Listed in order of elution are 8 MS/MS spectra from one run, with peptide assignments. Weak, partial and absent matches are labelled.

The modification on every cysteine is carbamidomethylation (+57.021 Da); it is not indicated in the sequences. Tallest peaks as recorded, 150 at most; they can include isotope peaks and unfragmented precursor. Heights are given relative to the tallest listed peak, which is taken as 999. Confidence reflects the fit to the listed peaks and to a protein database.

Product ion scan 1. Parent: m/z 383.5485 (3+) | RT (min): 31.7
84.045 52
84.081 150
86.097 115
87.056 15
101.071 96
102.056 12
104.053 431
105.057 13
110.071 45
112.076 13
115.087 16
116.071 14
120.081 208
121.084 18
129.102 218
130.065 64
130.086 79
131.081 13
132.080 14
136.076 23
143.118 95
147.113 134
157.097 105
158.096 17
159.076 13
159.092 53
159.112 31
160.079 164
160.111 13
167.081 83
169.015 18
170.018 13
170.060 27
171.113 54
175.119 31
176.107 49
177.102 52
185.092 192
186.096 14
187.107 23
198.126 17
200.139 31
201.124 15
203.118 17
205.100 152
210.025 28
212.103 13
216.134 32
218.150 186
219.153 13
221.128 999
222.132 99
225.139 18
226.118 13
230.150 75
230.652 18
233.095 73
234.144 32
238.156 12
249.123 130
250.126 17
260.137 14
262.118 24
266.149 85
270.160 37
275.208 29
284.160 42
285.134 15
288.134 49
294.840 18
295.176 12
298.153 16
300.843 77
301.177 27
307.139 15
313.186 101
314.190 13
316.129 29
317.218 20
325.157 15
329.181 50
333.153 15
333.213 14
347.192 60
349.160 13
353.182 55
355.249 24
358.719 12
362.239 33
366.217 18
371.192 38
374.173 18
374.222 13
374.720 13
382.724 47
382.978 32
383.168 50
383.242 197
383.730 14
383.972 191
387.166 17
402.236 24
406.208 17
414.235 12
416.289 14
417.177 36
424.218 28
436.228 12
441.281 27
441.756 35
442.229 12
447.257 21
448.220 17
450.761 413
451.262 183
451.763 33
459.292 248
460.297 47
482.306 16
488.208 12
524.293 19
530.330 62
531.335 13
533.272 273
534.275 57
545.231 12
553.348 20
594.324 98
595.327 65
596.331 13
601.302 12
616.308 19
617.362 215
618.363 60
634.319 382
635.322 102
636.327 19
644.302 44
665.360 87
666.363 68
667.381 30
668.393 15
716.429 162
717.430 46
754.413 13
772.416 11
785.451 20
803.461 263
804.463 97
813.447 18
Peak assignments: 221.128 [a2] | 450.761 [y9++] | 803.461 [y8] | 459.292 [y4] | 129.102 [y1-H2O] | 617.362 [y6] | 120.081 [immonium F] | 451.262 [y9++ isotope] | 716.429 [y7] | 84.081 [immonium K-NH3] | 147.113 [y1] | 249.123 [b2] | 313.186 [internal-PSK] | 222.132 [a2 isotope] | 804.463 [y8 isotope] | 266.149 [internal-PSV-H2O] | 130.086 [y1-NH3] | 300.843 [y9+++] | 230.150 [y4++] | 530.330 [y5] | 618.363 [y6 isotope] | 460.297 [y4 isotope] | 717.430 [y7 isotope] | 284.160 [internal-PSV] | 371.192 [internal-PSVS] | 441.756 [y9-H2O++] | 451.763 [y9++ 2nd isotope] | 362.239 [y3] | 275.208 [y2] | 441.281 [y4-H2O] | 301.177 [y9+++ isotope] | 402.236 [y8++] | 785.451 [y8-H2O] | 524.293 [y10++] | 230.652 [y4++ isotope] | 121.084 [immonium F isotope] | 250.126 [b2 isotope] | 531.335 [y5 isotope] | 314.190 [internal-PSK isotope] | 295.176 [internal-PSK-H2O] | 442.229 [internal-PSVSA] | 358.719 [y7++] | 601.302 [b6-H2O]
Peptide call: TFPSVSAPSKK - very strong
Calculated monoisotopic mass: 1147.6237 Da
Error: -0.0 ppm
Explained intensity: 47%
Bond coverage: 10 of 10
From protein: Double-stranded RNA-specific adenosine deaminase (ADAR, P55265)

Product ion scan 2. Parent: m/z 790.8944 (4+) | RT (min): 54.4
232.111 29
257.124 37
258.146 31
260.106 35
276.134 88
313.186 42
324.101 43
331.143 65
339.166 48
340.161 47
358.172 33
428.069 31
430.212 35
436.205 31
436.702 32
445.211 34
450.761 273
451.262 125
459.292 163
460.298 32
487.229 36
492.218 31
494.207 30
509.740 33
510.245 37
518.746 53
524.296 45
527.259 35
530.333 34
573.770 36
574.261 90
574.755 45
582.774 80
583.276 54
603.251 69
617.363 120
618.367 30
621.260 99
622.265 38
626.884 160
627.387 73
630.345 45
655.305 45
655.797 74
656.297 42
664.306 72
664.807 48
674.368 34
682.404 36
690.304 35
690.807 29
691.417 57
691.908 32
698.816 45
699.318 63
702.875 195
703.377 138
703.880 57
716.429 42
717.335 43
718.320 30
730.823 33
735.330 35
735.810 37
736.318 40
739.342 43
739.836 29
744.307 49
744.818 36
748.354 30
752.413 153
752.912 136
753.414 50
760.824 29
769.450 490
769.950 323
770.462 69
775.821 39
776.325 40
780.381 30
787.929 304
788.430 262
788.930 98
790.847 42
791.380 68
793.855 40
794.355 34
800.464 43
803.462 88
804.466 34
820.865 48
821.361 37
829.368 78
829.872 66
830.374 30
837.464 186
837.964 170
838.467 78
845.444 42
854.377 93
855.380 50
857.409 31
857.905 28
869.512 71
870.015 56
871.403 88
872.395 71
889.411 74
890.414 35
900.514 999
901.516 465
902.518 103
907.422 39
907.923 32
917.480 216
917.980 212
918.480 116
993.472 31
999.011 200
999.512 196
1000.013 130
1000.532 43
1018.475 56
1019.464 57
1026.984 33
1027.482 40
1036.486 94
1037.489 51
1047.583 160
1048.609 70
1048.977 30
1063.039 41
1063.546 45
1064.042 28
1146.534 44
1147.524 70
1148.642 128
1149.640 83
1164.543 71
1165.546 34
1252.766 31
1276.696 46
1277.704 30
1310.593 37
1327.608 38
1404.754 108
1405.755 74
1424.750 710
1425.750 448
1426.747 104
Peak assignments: 900.514 [y9] | 901.516 [y9 isotope] | 787.929 [y16++] | 450.761 [y9++] | 788.430 [y16++ isotope] | 917.480 [y18++] | 917.980 [y18++ isotope] | 999.011 [y19++] | 999.512 [y19++ isotope] | 702.875 [y14++] | 837.464 [y17++] | 837.964 [y17++ isotope] | 459.292 [y4] | 1047.583 [y10] | 752.413 [y15++] | 703.377 [y14++ isotope] | 752.912 [y15++ isotope] | 1000.013 [y19++ 2nd isotope] | 1148.642 [y11] | 451.262 [y9++ isotope] | 617.363 [y6] | 918.480 [y18++ 2nd isotope] | 1404.754 [y14] | 902.518 [y9 2nd isotope] | 621.260 [b6] | 788.930 [y16++ 2nd isotope] | 1036.486 [b9] | 574.261 [b10-NH3++] | 276.134 [internal-FQ] | 803.462 [y8] | 871.403 [b8-H2O] | 1149.640 [y11 isotope] | 582.774 [b10++] | 838.467 [y17++ 2nd isotope] | 829.368 [b14++] | 1405.755 [y14 isotope] | 655.797 [b11-NH3++] | 889.411 [b8] | 664.306 [b11++] | 1164.543 [b10] | 872.395 [b8-NH3] | 1147.524 [b10-NH3] | 603.251 [b6-H2O] | 829.872 [b14++ isotope] | 331.143 [internal-CVA] | 1019.464 [b9-NH3] | 703.880 [y14++ 2nd isotope] | 1018.475 [b9-H2O] | 583.276 [b10++ isotope] | 518.746 [b9++] | 1037.489 [b9 isotope] | 753.414 [y15++ 2nd isotope] | 664.807 [b11++ isotope] | 820.865 [b14-NH3++] | 1276.696 [y12] | 524.296 [y10++] | 1063.546 [y20++ isotope] | 655.305 [b11-H2O++] | 1146.534 [b10-H2O] | 324.101 [internal-YC] | 313.186 [internal-PSK] | 716.429 [y7] | 656.297 [b11-NH3++ isotope] | 1063.039 [y20++] | 793.855 [b13++] | 736.318 [b12-NH3++ isotope] | 907.422 [b16++] | 1327.608 [b11] | 622.265 [b6 isotope] | 735.810 [b12-NH3++] | 257.124 [internal-GAQ] | 821.361 [b14-NH3++ isotope] | 510.245 [b9-H2O++ isotope] | 573.770 [b10-H2O++] | 890.414 [b8 isotope] | 260.106 [internal-CV] | 430.212 [internal-CVAV] | 804.466 [y8 isotope] | 530.333 [y5] | 1165.546 [b10 isotope] | 794.355 [b13++ isotope] | 445.211 [b8++] | 674.368 [y13++] | 358.172 [internal-GAQT] | 509.740 [b9-H2O++] | 436.702 [b8-NH3++] | 460.298 [y4 isotope] | 907.923 [b16++ isotope] | 492.218 [b5] | 258.146 [internal-VSA] | 436.205 [b8-H2O++] | 494.207 [internal-YCVA] | 718.320 [b7] | 1277.704 [y12 isotope] | 1048.977 [b19-NH3++] | 830.374 [b14++ 2nd isotope] | 618.367 [y6 isotope] | 232.111 [internal-CV-CO] | 1064.042 [y20++ 2nd isotope]
Peptide call: EGPAHEPK[+43.0058]FQYCVAVGAQTFPSVSAPSKK - strong
Calculated monoisotopic mass: 3159.5448 Da
Error: +1.2 ppm
Explained intensity: 68%
Bond coverage: 21 of 28
From protein: Double-stranded RNA-specific adenosine deaminase (ADAR, P55265)

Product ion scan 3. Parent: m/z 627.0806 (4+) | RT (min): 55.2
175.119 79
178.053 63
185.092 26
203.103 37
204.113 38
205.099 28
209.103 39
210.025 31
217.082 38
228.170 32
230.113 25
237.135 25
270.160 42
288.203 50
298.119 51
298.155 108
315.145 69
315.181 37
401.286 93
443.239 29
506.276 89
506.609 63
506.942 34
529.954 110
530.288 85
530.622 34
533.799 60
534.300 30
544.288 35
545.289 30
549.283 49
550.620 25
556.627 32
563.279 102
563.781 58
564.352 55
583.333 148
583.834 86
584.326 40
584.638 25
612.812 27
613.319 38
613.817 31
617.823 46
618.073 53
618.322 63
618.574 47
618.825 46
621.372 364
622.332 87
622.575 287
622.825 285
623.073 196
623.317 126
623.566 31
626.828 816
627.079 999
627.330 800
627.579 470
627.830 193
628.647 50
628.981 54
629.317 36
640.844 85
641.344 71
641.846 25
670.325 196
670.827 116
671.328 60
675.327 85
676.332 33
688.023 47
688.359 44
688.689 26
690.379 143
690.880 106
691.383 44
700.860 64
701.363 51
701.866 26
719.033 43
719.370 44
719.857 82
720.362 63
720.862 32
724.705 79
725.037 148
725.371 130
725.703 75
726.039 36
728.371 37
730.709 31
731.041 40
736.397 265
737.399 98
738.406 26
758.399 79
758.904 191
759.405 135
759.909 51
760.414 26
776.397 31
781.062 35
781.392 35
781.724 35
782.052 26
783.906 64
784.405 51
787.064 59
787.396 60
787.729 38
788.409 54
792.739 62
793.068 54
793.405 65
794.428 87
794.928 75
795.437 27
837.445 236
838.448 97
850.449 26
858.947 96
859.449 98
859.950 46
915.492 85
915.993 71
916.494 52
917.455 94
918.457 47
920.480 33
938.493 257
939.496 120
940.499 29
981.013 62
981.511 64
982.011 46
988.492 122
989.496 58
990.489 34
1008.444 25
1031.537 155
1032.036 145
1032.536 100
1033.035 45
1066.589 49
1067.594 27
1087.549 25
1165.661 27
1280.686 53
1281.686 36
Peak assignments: 627.079 [precursor++++ isotope] | 626.828 [precursor++++] | 627.330 [precursor++++ 2nd isotope] | 627.579 [precursor++++ 3rd isotope] | 621.372 [y5] | 622.575 [precursor-NH3++++] | 622.825 [precursor-NH3++++ isotope] | 736.397 [y6] | 938.493 [y8] | 837.445 [y7] | 670.325 [b11++] | 623.073 [precursor-NH3++++ 2nd isotope] | 758.904 [y13++] | 1031.537 [y18++] | 583.333 [y10++] | 1032.036 [y18++ isotope] | 690.379 [y12++] | 759.405 [y13++ isotope] | 988.492 [b8] | 939.496 [y8 isotope] | 670.827 [b11++ isotope] | 529.954 [y14+++] | 298.155 [b2-NH3] | 690.880 [y12++ isotope] | 563.279 [b9++] | 1032.536 [y18++ 2nd isotope] | 859.449 [y15++ isotope] | 737.399 [y6 isotope] | 838.448 [y7 isotope] | 858.947 [y15++] | 917.455 [b7] | 401.286 [y3] | 506.276 [y13+++] | 794.428 [y14++] | 622.332 [precursor-H2O++++] | 583.834 [y10++ isotope] | 640.844 [y11++] | 530.288 [y14+++ isotope] | 675.327 [b5] | 915.492 [y16++] | 719.857 [b12++] | 175.119 [y1] | 794.928 [y14++ isotope] | 915.993 [y16++ isotope] | 641.344 [y11++ isotope] | 315.145 [internal-WQ] | 793.405 [y20+++ 2nd isotope] | 981.511 [y17++ isotope] | 783.906 [b13++] | 506.609 [y13+++ isotope] | 720.362 [b12++ isotope] | 792.739 [y20+++] | 981.013 [y17++] | 671.328 [b11++ 2nd isotope] | 533.799 [y9++] | 989.496 [b8 isotope] | 563.781 [b9++ isotope] | 564.352 [y4] | 793.068 [y20+++ isotope] | 1280.686 [y11] | 916.494 [y16++ 2nd isotope] | 784.405 [b13++ isotope] | 759.909 [y13++ 2nd isotope] | 288.203 [y2] | 1066.589 [y9] | 918.457 [b7 isotope] | 688.023 [y18+++] | 982.011 [y17++ 2nd isotope] | 859.950 [y15++ 2nd isotope] | 1033.035 [y18++ 3rd isotope] | 688.359 [y18+++ isotope] | 691.383 [y12++ 2nd isotope] | 731.041 [y19+++ isotope] | 209.103 [internal-AH] | 613.319 [b10++ isotope] | 217.082 [internal-TD] | 203.103 [internal-TT] | 315.181 [b2] | 1281.686 [y11 isotope] | 544.288 [b4] | 530.622 [y14+++ 2nd isotope] | 506.942 [y13+++ 2nd isotope] | 676.332 [b5 isotope] | 920.480 [y8-H2O] | 228.170 [internal-VK] | 556.627 [b14+++] | 720.862 [b12++ 2nd isotope] | 613.817 [b10++ 2nd isotope] | 730.709 [y19+++] | 545.289 [b4 isotope] | 534.300 [y9++ isotope] | 443.239 [b3] | 940.499 [y8 2nd isotope] | 795.437 [y14++ 2nd isotope] | 1165.661 [y10] | 612.812 [b10++] | 1067.594 [y9 isotope] | 688.689 [y18+++ 2nd isotope] | 760.414 [y13++ 3rd isotope] | 185.092 [internal-TT-H2O] | 738.406 [y6 2nd isotope] | 237.135 [internal-HV] | 641.846 [y11++ 2nd isotope] | 230.113 [internal-QT]
Peptide call: KWQTMIEAHVDVKTTDGYLLR at M+1 - very strong
Calculated monoisotopic mass: 2503.2893 Da
Explained intensity: 82%
Bond coverage: 20 of 20
From protein: Small ribosomal subunit protein eS1 (RPS3A, P61247)

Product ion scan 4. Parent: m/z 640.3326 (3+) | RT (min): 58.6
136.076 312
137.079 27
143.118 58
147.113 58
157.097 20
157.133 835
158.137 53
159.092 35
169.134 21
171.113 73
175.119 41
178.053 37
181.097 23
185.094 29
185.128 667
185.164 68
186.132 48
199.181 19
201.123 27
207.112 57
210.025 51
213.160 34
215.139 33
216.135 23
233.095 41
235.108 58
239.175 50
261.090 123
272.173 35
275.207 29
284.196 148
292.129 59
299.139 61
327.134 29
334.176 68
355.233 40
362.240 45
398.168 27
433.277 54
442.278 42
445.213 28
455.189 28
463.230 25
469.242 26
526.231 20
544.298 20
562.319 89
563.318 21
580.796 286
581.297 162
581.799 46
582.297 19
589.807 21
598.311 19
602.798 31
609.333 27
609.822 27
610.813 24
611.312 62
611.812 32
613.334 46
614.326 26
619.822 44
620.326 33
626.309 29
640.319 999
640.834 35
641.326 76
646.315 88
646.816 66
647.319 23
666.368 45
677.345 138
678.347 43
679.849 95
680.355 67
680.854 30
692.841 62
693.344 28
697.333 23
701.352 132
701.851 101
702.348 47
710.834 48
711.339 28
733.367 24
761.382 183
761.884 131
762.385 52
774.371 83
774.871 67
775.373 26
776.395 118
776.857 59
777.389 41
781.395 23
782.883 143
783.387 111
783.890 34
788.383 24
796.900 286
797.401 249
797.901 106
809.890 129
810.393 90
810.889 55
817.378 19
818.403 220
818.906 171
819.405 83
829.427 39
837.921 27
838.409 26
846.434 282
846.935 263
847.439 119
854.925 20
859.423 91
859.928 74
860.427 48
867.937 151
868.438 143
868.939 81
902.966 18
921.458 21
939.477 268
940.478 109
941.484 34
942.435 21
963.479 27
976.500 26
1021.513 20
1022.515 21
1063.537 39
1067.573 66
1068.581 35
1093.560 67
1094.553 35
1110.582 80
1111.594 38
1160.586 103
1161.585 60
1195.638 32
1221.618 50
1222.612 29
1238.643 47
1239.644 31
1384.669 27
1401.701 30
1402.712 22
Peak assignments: 157.133 [a2] | 185.128 [b2] | 136.076 [immonium Y] | 939.477 [y8] | 818.403 [y13++] | 818.906 [y13++ isotope] | 867.937 [y14++] | 284.196 [b3] | 782.883 [y12++] | 868.438 [y14++ isotope] | 677.345 [y6] | 701.352 [y11++] | 809.890 [y13-NH3++] | 783.387 [y12++ isotope] | 940.478 [y8 isotope] | 701.851 [y11++ isotope] | 859.423 [y14-NH3++] | 810.393 [y13-NH3++ isotope] | 562.319 [y5] | 774.371 [y12-NH3++] | 819.405 [y13++ 2nd isotope] | 868.939 [y14++ 2nd isotope] | 1110.582 [y9] | 859.928 [y14-NH3++ isotope] | 171.113 [internal-VA] | 334.176 [internal-VAY] | 185.164 [internal-LV-CO] | 774.871 [y12-NH3++ isotope] | 1093.560 [y9-NH3] | 692.841 [y11-NH3++] | 611.312 [y10-NH3++] | 299.139 [internal-YY-CO] | 292.129 [internal-YQ] | 143.118 [internal-VA-CO] | 147.113 [y1] | 235.108 [internal-AY] | 207.112 [internal-AY-CO] | 810.889 [y13-NH3++ 2nd isotope] | 433.277 [y4] | 158.137 [a2 isotope] | 1221.618 [y10-NH3] | 860.427 [y14-NH3++ 2nd isotope] | 186.132 [b2 isotope] | 1238.643 [y10] | 702.348 [y11++ 2nd isotope] | 362.240 [y3] | 619.822 [y10++] | 678.347 [y6 isotope] | 355.233 [b4] | 1111.594 [y9 isotope] | 783.890 [y12++ 2nd isotope] | 213.160 [internal-LV] | 941.484 [y8 2nd isotope] | 620.326 [y10++ isotope] | 611.812 [y10-NH3++ isotope] | 1239.644 [y10 isotope] | 1401.701 [y11] | 327.134 [internal-YY] | 1222.612 [y10-NH3 isotope] | 275.207 [y2] | 455.189 [internal-YYQ] | 693.344 [y11-NH3++ isotope] | 137.079 [immonium Y isotope] | 398.168 [internal-AYY] | 1384.669 [y11-NH3] | 775.373 [y12-NH3++ 2nd isotope] | 463.230 [internal-YQK[+43.0058]] | 610.813 [y10-H2O++] | 216.135 [internal-SK] | 1402.712 [y11 isotope] | 921.458 [y8-H2O] | 563.318 [y5 isotope] | 526.231 [internal-AYYQ]
Peptide call: ALVAYYQK[+43.0058]YVDEASKK - strong
Calculated monoisotopic mass: 1917.9836 Da
Error: -4.0 ppm
Explained intensity: 54%
Bond coverage: 13 of 15
From protein: Small ribosomal subunit protein uS9 (RPS16, P62249)

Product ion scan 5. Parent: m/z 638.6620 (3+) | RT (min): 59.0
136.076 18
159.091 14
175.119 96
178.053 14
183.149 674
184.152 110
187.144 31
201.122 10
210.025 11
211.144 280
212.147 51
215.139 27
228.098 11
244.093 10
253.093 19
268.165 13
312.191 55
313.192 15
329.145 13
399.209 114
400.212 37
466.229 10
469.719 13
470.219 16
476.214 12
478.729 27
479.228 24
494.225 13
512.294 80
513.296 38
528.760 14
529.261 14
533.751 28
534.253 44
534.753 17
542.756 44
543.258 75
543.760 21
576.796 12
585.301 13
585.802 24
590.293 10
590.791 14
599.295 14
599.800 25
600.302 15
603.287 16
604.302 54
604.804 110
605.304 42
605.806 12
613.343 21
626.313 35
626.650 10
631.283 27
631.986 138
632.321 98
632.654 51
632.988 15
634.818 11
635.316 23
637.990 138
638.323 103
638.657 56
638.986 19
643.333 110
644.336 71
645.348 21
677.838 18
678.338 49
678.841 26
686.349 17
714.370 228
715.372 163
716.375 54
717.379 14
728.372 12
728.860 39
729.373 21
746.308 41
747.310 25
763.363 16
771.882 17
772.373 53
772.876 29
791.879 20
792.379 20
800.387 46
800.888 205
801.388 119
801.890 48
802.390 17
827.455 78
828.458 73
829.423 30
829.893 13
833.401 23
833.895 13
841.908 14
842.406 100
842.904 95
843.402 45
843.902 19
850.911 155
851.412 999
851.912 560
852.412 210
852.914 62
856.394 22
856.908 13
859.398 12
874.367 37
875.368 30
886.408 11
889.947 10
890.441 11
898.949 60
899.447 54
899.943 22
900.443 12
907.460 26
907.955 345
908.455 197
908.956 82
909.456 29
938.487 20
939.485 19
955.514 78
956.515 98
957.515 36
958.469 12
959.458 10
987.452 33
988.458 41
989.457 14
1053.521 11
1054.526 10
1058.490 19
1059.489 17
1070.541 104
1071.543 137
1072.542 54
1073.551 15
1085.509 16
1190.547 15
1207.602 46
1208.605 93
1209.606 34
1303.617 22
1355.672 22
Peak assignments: none made
Peptide call: no confident match

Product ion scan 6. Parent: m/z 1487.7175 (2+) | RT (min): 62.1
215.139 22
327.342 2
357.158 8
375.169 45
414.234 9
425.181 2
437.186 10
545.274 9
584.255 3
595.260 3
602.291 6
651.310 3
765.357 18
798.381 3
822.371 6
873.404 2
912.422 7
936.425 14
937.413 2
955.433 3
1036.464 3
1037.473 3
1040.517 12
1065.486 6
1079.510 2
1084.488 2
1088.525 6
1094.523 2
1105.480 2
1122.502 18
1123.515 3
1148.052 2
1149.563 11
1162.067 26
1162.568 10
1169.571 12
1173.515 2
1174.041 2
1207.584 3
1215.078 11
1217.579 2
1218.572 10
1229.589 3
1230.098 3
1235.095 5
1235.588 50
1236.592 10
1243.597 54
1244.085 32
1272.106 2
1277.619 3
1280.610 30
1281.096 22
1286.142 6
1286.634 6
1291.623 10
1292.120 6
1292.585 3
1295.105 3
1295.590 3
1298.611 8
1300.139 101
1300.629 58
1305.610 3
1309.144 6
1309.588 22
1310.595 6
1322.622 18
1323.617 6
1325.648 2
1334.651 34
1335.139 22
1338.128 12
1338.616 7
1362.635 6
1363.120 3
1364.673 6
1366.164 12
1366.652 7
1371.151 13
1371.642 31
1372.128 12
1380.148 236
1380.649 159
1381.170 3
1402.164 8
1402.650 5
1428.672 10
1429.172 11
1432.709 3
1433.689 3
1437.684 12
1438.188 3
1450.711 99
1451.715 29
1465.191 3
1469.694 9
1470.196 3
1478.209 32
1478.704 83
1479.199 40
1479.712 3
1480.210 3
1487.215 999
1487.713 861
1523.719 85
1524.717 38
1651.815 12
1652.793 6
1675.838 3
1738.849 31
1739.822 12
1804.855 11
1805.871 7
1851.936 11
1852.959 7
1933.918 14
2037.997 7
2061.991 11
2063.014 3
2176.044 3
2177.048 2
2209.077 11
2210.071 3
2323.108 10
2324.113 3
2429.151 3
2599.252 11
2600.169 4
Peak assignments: 1487.215 [precursor++] | 1487.713 [precursor++ isotope] | 1380.148 [b23++] | 1380.649 [b23++ isotope] | 1300.139 [b22++] | 1450.711 [b13] | 1523.719 [y12] | 1478.704 [precursor-NH3++] | 1243.597 [b21++] | 1235.588 [b11] | 375.169 [y3] | 1479.199 [precursor-NH3++ isotope] | 1524.717 [y12 isotope] | 1478.209 [precursor-H2O++] | 1371.642 [b23-NH3++] | 1738.849 [y14] | 1280.610 [y21++] | 1451.715 [b13 isotope] | 1162.067 [b20++] | 215.139 [y2] | 765.357 [b7] | 1322.622 [b12] | 1122.502 [b10] | 1933.918 [b17] | 936.425 [b9] | 1371.151 [b23-H2O++] | 1040.517 [y8] | 1338.128 [y22++] | 1651.815 [y13] | 1169.571 [y9] | 1851.936 [y15] | 2599.252 [b22] | 1429.172 [b24++ isotope] | 2061.991 [b18] | 1804.855 [b16] | 1215.078 [y20++] | 2209.077 [y18] | 1236.592 [b11 isotope] | 1218.572 [b11-NH3] | 1162.568 [b20++ isotope] | 1428.672 [b24++] | 1291.623 [b22-NH3++] | 437.186 [internal-YLC] | 2323.108 [b20] | 545.274 [b5] | 414.234 [b4] | 1402.164 [y23++] | 357.158 [y3-H2O] | 1298.611 [y10] | 2037.997 [y16] | 1805.871 [b16 isotope] | 912.422 [y7] | 822.371 [b8] | 1088.525 [b19++] | 602.291 [b6] | 1292.120 [b22-NH3++ isotope] | 1323.617 [b12 isotope] | 1235.095 [b21-NH3++] | 2429.151 [y20] | 1675.838 [b15] | 1123.515 [b10 isotope] | 1433.689 [b13-NH3] | 2324.113 [b20 isotope] | 2210.071 [y18 isotope] | 1207.584 [a11] | 1479.712 [precursor-NH3++ 2nd isotope] | 1432.709 [b13-H2O] | 2176.044 [b19] | 798.381 [y6] | 1480.210 [precursor-NH3++ 3rd isotope] | 651.310 [y5] | 1305.610 [b12-NH3] | 584.255 [internal-FYLC] | 1079.510 [b19-H2O++] | 1105.480 [b10-NH3] | 1272.106 [y21-NH3++] | 1217.579 [b11-H2O] | 2177.048 [b19 isotope] | 425.181 [internal-NFY]
Peptide call: GLKDMGYGNWISKPQEEKNFYLCPV at M+1 - very strong
Calculated monoisotopic mass: 2972.4201 Da
Explained intensity: 90%
Bond coverage: 22 of 24
From protein: Double-stranded RNA-specific adenosine deaminase (ADAR, P55265)

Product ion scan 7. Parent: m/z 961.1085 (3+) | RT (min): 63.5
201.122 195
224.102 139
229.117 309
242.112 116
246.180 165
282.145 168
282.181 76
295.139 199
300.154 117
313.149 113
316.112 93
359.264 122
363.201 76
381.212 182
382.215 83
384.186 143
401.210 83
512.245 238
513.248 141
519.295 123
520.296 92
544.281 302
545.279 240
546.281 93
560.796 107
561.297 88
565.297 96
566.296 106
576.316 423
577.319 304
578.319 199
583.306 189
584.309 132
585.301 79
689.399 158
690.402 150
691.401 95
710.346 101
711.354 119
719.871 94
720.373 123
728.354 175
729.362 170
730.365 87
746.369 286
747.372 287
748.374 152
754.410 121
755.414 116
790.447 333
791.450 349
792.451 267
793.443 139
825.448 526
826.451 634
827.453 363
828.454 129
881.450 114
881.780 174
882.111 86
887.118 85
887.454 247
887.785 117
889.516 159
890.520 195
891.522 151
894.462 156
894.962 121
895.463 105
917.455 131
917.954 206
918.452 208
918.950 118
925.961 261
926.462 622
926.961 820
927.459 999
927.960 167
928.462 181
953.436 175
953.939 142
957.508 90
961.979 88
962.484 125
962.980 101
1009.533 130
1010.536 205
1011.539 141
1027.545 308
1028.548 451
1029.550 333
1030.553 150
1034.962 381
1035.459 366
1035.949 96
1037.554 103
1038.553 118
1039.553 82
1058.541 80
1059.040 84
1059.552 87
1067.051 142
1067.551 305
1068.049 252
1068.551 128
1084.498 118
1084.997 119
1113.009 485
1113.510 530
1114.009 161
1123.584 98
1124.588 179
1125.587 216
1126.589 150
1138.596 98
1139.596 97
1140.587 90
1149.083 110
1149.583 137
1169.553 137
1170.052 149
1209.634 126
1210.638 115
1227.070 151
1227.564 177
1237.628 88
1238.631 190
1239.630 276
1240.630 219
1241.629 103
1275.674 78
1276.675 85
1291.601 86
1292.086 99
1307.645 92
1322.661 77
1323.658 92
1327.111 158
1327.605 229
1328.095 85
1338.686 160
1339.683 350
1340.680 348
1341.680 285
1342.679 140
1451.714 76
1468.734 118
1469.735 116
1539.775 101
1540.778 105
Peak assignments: none made
Peptide call: unknown

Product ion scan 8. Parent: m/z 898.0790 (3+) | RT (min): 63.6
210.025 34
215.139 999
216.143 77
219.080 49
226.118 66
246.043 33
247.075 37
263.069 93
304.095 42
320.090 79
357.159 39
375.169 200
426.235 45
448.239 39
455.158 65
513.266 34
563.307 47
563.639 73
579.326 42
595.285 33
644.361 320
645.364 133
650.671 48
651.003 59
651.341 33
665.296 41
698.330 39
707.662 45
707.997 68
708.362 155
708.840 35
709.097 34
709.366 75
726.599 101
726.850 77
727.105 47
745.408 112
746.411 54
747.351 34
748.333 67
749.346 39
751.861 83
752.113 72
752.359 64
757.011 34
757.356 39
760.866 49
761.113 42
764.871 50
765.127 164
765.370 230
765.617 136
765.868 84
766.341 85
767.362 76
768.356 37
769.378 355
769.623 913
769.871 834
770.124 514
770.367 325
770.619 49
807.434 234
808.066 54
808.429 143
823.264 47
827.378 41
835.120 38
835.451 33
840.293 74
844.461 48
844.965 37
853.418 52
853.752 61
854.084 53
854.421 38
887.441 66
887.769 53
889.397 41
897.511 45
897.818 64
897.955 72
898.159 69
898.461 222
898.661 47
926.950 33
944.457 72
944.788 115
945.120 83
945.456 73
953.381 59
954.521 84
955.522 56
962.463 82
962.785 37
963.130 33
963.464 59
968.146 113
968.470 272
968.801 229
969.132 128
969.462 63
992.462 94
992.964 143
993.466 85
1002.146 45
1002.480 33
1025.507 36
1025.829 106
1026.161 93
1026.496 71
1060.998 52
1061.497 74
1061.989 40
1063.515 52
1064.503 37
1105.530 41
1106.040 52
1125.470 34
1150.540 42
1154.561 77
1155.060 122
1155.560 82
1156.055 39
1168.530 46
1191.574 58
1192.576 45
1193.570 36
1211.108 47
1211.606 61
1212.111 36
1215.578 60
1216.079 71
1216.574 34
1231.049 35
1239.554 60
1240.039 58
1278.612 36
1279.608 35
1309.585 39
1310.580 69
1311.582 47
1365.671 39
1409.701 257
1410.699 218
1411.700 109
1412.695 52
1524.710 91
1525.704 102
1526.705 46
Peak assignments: 215.139 [y2] | 375.169 [y3] | 1525.704 [y12 isotope] | 263.069 [b2] | 1524.710 [y12] | 320.090 [b3] | 216.143 [y2 isotope] | 840.293 [b7] | 1216.079 [y20++ isotope] | 1215.578 [y20++] | 953.381 [b8] | 1106.040 [y18++ isotope] | 823.264 [b7-NH3] | 1526.705 [y12 2nd isotope] | 1105.530 [y18++] | 357.159 [y3-H2O] | 1216.574 [y20++ 2nd isotope]
Peptide call: DM[+15.9949]GYGNWISKPQEEKN[+0.9840]FYLCPV - moderate or DM[+15.9949]GYGNWISKPQ[+0.9840]EEKNFYLCPV - very weak
From protein: Double-stranded RNA-specific adenosine deaminase (ADAR, P55265)

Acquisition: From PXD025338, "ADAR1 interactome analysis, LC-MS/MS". Organism of origin: Homo sapiens. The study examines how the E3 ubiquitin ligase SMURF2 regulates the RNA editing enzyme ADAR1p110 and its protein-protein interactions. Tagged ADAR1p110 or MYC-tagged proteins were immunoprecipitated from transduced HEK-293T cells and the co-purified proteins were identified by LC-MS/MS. Sample details: strain: HEK-293T; material: cells. Cleavage enzyme: trypsin. The measurements used Q Exactive as the mass spectrometer and HCD for fragmentation.